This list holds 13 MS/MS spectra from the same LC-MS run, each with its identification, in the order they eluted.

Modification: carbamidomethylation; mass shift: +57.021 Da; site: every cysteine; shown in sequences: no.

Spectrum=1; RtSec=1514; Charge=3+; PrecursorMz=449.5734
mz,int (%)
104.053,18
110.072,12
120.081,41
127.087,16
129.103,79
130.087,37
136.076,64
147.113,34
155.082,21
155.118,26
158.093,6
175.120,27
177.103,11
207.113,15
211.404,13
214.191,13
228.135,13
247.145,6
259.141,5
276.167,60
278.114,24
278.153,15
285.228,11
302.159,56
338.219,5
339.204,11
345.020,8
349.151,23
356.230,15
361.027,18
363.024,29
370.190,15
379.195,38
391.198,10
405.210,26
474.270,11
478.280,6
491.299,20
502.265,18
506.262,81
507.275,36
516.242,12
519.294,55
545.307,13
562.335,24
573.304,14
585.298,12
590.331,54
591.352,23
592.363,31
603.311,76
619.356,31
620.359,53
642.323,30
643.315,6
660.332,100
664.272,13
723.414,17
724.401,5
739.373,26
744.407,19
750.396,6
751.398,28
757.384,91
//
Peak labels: y1 175.12, y2 276.17, y3 405.21, y4 506.26, y5 603.31, y5^2+ 302.16, y6 660.33, y7 757.38, y7^2+ 379.20, b3 356.23, b4 519.29, b5 590.33, b7 744.41, y1-NH3 158.09, y2-NH3 259.14, y5-H2O 585.30, y6-H2O 642.32, y7-H2O 739.37, y7-H2O^2+ 370.19, b3-H2O 338.22, b3-NH3 339.20, b4-NH3 502.27, b5-NH3 573.30, a2 214.19, a4 491.30, a5 562.34, internal PG-CO 127.09, internal PG 155.08, internal IN 228.14, internal NY 278.11, internal NYA 349.15, internal INY 391.20, Y immonium 136.08
Proposed sequence: KINYAPGPTETR (confidence 99%)
Protein: Aminotransferase, alanine--glyoxylate transaminase (CD630_25320, Q182L9)

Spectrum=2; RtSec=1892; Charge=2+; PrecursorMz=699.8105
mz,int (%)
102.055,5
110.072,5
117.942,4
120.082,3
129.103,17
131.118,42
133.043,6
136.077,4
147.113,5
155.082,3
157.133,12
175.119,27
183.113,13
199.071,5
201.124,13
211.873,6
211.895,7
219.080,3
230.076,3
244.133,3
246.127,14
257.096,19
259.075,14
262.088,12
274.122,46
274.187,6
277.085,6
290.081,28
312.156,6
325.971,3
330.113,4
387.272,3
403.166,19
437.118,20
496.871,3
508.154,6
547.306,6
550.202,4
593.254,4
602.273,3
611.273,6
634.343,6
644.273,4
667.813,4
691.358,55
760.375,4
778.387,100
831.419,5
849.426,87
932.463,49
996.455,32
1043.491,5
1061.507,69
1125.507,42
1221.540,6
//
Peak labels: y1 175.12, y2 274.19, y3 387.27, y4 547.31, y6 691.36, y7 778.39, y8 849.43, y9 996.46, y10 1125.51, b2 274.12, b3 403.17, b4 550.20, y7-H2O 760.38, y8-H2O 831.42, y9-CH4SO 932.46, y10-CH4SO 1061.51, y11-CH4SO 1221.54, b6-CH4SO 644.27, a2 246.13, p-CH4SO^2+ 667.81, internal M(ox)A 219.08, internal EM(ox)-H2O 259.08, internal CE-CO 262.09, internal EM(ox) 277.09, internal CE 290.08, internal CEM(ox) 437.12, internal CEM(ox)A 508.15, E immonium 102.06, C(cam) immonium 133.04
Proposed sequence: ICEM(ox)ASGSCIVR (confidence 99%)
Protein: Polyribonucleotide nucleotidyltransferase (pnp, Q18BI4)

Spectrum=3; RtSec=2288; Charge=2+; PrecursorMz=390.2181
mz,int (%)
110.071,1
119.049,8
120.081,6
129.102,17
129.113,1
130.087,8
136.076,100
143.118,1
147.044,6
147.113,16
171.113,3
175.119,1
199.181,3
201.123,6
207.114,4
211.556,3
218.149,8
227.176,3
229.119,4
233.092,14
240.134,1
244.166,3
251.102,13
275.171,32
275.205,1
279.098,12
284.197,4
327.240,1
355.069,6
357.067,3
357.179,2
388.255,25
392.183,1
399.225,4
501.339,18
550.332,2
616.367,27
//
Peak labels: y1 147.11, y2 218.15, y3 275.17, y4 388.26, y5 501.34, y6 616.37, b2 279.10, b3 392.18, y1-H2O 129.10, y1-NH3 130.09, y2-NH3 201.12, a2 251.10, internal IG-CO 143.12, internal IG 171.11, internal II-CO 199.18, internal II 227.18, internal DI 229.12, internal IIG 284.20, internal DIIG 399.23, Y immonium 136.08
Proposed sequence: YDIIGAK (confidence 99%)
Protein: Phosphatase (CD630_36050, Q181K6)

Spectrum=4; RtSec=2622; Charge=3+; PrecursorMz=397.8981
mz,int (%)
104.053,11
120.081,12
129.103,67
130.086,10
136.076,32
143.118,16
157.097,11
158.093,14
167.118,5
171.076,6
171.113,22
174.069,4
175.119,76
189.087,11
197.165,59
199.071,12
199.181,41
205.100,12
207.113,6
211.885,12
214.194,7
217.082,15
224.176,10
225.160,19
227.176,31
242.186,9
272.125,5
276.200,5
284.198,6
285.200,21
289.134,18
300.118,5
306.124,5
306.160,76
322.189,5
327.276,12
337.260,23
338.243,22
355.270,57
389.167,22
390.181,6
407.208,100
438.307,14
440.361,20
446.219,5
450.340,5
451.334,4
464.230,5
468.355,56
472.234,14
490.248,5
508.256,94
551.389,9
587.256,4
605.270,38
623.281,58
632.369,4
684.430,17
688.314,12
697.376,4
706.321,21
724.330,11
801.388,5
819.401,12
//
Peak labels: y1 175.12, y2 306.16, y3 407.21, y4 508.26, y5 623.28, y6 724.33, b2 242.19, b3 355.27, b4 468.36, b6 684.43, y1-NH3 158.09, y2-NH3 289.13, y3-NH3 390.18, y4-H2O 490.25, y5-H2O 605.27, y6-H2O 706.32, y7-H2O 819.40, b2-H2O 224.18, b2-NH3 225.16, b3-H2O 337.26, b3-NH3 338.24, b4-H2O 450.34, b5-H2O 551.39, b5-H2O^2+ 276.20, a2 214.19, a3 327.28, a4 440.36, internal TD-CO 189.09, internal TD-H2O 199.07, internal LL-CO 199.18, internal TD 217.08, internal LL 227.18, M immonium 104.05
Proposed sequence: KLLLTDTTMR (confidence 99%)
Protein: Pyruvate carboxylase (pycA, Q18CA4)

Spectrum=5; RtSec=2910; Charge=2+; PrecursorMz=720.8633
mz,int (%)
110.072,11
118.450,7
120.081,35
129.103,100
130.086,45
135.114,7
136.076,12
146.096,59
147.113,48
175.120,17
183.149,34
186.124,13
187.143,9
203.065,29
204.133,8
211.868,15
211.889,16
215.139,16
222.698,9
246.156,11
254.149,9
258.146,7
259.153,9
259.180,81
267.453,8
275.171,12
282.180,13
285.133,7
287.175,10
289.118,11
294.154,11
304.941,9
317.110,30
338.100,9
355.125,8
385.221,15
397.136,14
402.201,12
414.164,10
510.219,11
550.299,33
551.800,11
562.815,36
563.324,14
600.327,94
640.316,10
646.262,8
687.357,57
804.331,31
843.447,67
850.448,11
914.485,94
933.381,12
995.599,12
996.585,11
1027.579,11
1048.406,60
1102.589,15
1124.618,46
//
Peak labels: y1 147.11, y2 275.17, y4 550.30, y5 687.36, y7 843.45, y8 914.49, y9 1027.58, y10 1124.62, y10^2+ 562.82, b2 203.07, b3 317.11, b4 414.16, y1-H2O 129.10, y1-NH3 130.09, y2-NH3 258.15, y3-H2O 385.22, b4-NH3 397.14, b5-NH3 510.22, a3 289.12, internal PLA 282.18, internal HF 285.13, internal GVH 294.15, H immonium 110.07, F immonium 120.08
Proposed sequence: SDNPLAGVHFQQK (confidence 99%)
Protein: Oxidoreductase, FAD dependent (CD630_32870, Q180D1)

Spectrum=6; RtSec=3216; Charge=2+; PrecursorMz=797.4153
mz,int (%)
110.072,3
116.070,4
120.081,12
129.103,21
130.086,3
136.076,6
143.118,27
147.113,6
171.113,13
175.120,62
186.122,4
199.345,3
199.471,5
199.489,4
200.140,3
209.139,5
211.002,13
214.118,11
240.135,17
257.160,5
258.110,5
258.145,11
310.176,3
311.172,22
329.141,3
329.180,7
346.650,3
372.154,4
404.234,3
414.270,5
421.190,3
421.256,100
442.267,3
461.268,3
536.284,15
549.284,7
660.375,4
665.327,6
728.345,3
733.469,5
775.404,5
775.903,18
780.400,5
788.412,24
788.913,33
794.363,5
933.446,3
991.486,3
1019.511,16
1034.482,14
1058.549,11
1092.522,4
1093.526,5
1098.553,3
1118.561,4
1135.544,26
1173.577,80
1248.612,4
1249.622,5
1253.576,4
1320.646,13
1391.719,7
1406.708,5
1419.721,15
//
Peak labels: y1 175.12, y3 421.26, y4 536.28, y5 665.33, y6 794.36, b2 171.11, b3 258.15, b4 329.18, b5 442.27, b10 1058.55, b11 1173.58, b12 1320.65, b13 1419.72, y2-NH3 257.16, y3-NH3 404.23, y7-NH3 933.45, y8-NH3 1034.48, y9-NH3 1135.54, b3-H2O 240.14, b4-H2O 311.17, a2 143.12, a5 414.27, a13 1391.72, p-H2O^2+ 788.41, F immonium 120.08, p-H2O^2+ isotope 788.91
Proposed sequence: GISALTTREEDFVR (confidence 99%)
Protein: DNA gyrase subunit A (gyrA, Q18C90)

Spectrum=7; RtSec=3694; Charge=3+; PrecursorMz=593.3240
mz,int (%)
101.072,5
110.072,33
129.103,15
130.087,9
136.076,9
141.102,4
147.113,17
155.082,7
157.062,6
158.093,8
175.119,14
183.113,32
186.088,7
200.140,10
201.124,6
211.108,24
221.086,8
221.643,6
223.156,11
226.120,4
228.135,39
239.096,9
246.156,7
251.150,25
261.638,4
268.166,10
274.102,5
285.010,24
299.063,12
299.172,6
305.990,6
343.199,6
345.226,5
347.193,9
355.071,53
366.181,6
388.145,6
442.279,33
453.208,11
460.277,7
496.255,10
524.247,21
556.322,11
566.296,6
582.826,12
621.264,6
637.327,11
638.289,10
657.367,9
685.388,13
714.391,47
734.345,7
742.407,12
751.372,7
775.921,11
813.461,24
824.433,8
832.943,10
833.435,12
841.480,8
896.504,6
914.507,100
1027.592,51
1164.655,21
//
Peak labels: y1 175.12, y2 246.16, y3 345.23, y4 442.28, y4^2+ 221.64, y5 556.32, y6 657.37, y7 714.39, y8 813.46, y9 914.51, y10 1027.59, y11 1164.66, y11^2+ 582.83, y15^2+ 775.92, y16^2+ 832.94, b2 228.14, b3 299.17, b7 751.37, y1-NH3 158.09, y9-H2O 896.50, y16-NH3^2+ 824.43, b2-NH3 211.11, b7-NH3 734.35, a2 200.14, internal TV-H2O 183.11, internal NA 186.09, internal TV 201.12, internal IH-CO 223.16, internal IH 251.15, internal PVA 268.17, internal ASD 274.10, internal DIH 366.18, internal NASD 388.15, internal SDIH 453.21, H immonium 110.07
Proposed sequence: LNASDIHITVGTNPVAR (confidence 99%)
Protein: Twitching motility protein PilT (CD630_35050, Q181A4)

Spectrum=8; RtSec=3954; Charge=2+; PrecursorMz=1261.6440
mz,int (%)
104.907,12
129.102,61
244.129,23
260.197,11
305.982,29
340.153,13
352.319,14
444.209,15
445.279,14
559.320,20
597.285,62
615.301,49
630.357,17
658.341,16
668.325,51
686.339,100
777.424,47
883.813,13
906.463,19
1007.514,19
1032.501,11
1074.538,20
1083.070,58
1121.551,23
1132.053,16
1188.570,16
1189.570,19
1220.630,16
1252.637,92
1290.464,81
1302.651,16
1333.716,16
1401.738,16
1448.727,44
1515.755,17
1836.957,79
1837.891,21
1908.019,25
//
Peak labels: y2 260.20, y4 445.28, y5 559.32, y6 630.36, y7 777.42, y8 906.46, y9 1007.51, y10 1121.55, y11 1220.63, y12 1333.72, y13 1448.73, y16 1836.96, y17 1908.02, y19^2+ 1083.07, b5 615.30, b6 686.34, b9 1074.54, b10 1189.57, b11 1302.65, b12 1401.74, b13 1515.76, b20^2+ 1132.05, b21^2+ 1188.57, y1-H2O 129.10, y12-H2O^2+ 658.34, b3-H2O 340.15, b5-H2O 597.29, b6-H2O 668.33, p-H2O^2+ 1252.64, internal DK 244.13, internal DKEA 444.21
Proposed sequence: ELDKEAPYKDIVNTEFANNAIK (confidence 99%)

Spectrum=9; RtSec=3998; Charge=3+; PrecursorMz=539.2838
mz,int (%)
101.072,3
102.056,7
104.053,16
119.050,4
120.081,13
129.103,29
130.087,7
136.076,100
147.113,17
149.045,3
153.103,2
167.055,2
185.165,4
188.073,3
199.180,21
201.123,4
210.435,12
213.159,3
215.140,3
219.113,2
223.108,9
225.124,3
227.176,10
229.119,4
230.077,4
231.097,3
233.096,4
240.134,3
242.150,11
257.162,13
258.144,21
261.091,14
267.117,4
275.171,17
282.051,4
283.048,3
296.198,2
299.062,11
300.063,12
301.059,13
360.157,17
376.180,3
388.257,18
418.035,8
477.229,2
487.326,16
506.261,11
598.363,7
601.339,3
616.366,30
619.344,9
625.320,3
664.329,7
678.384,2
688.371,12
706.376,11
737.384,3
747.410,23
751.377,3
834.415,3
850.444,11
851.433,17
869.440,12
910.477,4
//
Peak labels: y1 147.11, y2 275.17, y3 388.26, y4 487.33, y5 616.37, y6 747.41, y7 910.48, b4 506.26, b5 619.34, b6 706.38, b7 869.44, y1-H2O 129.10, y1-NH3 130.09, y2-H2O 257.16, y2-NH3 258.14, y5-H2O 598.36, b5-H2O 601.34, b6-H2O 688.37, b7-H2O 851.43, a6 678.38, internal VI-CO 185.17, internal LS 201.12, internal VI 213.16, internal EV 229.12, internal TE 231.10, internal ME-CO 233.10, internal IQ 242.15, internal ME 261.09, internal MEV 360.16, Q immonium 101.07, E immonium 102.06, M immonium 104.05, F immonium 120.08, Y immonium 136.08
Proposed sequence: KFTELSYMEVIQK (confidence 99%)
Protein: Uridylate kinase (pyrH, Q185S7)

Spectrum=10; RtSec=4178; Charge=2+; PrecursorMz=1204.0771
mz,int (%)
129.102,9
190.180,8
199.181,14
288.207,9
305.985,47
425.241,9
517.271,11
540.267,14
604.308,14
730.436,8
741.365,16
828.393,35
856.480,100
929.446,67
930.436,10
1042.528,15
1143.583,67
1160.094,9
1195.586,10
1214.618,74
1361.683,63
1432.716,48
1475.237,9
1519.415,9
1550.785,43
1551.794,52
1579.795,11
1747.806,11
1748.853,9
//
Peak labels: y5 517.27, y6 604.31, y7 741.37, y8 828.39, y9 929.45, y10 1042.53, y11 1143.58, y12 1214.62, y13 1361.68, y14 1432.72, b14 1579.80, a2 199.18, p-NH3^2+ 1195.59
Proposed sequence: LIENNEDFAFATITSHSGSTPR (confidence 90%)
Protein: Xanthine dehydrogenase accessory factor (CD630_15610, Q18C81)

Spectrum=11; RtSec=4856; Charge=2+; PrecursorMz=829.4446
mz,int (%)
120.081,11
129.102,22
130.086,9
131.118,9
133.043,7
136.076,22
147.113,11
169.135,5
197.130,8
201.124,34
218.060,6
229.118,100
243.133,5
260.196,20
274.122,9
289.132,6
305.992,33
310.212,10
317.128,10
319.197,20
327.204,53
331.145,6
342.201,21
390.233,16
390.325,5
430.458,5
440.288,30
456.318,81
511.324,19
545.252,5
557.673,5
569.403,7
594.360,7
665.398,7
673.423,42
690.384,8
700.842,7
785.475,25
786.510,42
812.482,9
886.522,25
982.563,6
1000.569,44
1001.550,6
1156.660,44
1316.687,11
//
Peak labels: y1 147.11, y2 260.20, y4 456.32, y5 569.40, y7 785.48, y8 886.52, y9 1000.57, y11 1156.66, y12 1316.69, b2 229.12, b3 342.20, y1-H2O 129.10, y1-NH3 130.09, y9-H2O 982.56, a2 201.12, internal PV-CO 169.14, internal PV 197.13, internal CG 218.06, internal EI 243.13, internal IC 274.12, internal LPV 310.21, internal CGV 317.13, internal ICG 331.15, C(cam) immonium 133.04
Proposed sequence: VEICGVNTSELPVLK (confidence 99%)
Protein: RNA polymerase sigma factor (sigG, Q182X5)

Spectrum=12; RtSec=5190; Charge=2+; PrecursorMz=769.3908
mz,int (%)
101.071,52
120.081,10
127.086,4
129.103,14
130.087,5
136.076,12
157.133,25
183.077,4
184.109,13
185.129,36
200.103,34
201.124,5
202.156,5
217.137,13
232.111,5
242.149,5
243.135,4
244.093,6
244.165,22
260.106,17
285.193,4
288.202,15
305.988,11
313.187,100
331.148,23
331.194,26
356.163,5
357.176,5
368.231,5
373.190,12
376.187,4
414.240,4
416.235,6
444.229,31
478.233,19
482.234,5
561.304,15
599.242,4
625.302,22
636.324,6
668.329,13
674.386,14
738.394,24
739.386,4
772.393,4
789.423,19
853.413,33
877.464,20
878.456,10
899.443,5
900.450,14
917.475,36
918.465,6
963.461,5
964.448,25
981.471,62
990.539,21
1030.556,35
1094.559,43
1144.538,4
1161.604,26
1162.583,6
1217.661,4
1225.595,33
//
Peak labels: y2 244.17, y3 331.19, y4 478.23, y5 625.30, y7 853.41, y8 981.47, y9 1094.56, y10 1225.60, b2 185.13, b3 313.19, b4 444.23, y1-H2O 129.10, y1-NH3 130.09, y5-CH4SO 561.30, y6-CH4SO 674.39, y8-CH4SO 917.48, y8-H2O 963.46, y8-NH3 964.45, y8-H2O^2+ 482.23, y9-CH4SO 1030.56, y10-CH4SO 1161.60, y11-H2O^2+ 668.33, a2 157.13, a3 285.19, a4 416.24, internal AQ 200.10, internal QM-CO 232.11, internal IQ 242.15, internal QD 244.09, internal QM 260.11, internal IQD 357.18, internal QMI 373.19, internal DLF 376.19, Q immonium 101.07, F immonium 120.08
Proposed sequence: IAQMIQDLFM(ox)SPK (confidence 99%)
Protein: Glycerol-3-phosphate dehydrogenase [NAD(P)+] (gpsA, Q182W5)

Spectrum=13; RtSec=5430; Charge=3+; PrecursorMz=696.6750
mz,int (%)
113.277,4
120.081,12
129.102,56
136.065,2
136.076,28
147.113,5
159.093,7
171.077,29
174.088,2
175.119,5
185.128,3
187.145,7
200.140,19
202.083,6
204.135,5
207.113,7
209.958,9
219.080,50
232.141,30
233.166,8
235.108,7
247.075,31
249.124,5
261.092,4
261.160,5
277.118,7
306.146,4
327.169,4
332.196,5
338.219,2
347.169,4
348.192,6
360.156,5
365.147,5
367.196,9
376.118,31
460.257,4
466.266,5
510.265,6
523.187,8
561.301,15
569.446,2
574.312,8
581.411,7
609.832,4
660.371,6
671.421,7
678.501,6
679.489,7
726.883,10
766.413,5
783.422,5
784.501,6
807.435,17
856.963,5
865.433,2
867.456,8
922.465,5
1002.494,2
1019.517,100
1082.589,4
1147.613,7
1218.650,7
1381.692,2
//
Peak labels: y1 175.12, y2 232.14, y3 347.17, y3^2+ 174.09, y4 460.26, y5 561.30, y6 660.37, y7 807.44, y8 922.47, y9 1019.52, y9^2+ 510.27, y10 1147.61, y10^2+ 574.31, y11 1218.65, y11^2+ 609.83, y13^2+ 726.88, y14^2+ 783.42, y15^2+ 856.96, b2 247.08, b3 376.12, b4 523.19, y9-NH3 1002.49, a2 219.08, internal IA 185.13, internal AK 200.14, internal AY-CO 207.11, internal FI-CO 233.17, internal AY 235.11, internal EF-CO 249.12, internal ME 261.09, internal FI 261.16, internal EF 277.12, internal AYA 306.15, internal FIA 332.20, internal IAY 348.19, internal PDF 360.16, F immonium 120.08, Y immonium 136.08
Proposed sequence: DMEFIAYAKPDFVTIDGR (confidence 99%)
Protein: Oxidative stress glutamate synthase (CD630_08280, Q18A21)
Probably co-isolated: NSYPTQSILTITSNVVYGK/3 at m/z 695.70, with y1 147.11, b2 202.08, y2 204.14, b3 365.15, y3 367.20, y4 466.27, y7 766.41, y8 867.46

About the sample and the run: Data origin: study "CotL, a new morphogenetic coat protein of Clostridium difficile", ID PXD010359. The sample was sourced from Clostridioides difficile 630. Sample details: strain: 630; material: spores; extract: total spore proteins, urea 8 M. Digestion was done with trypsin. The spectra come from Q Exactive HF, and fragmentation was by HCD.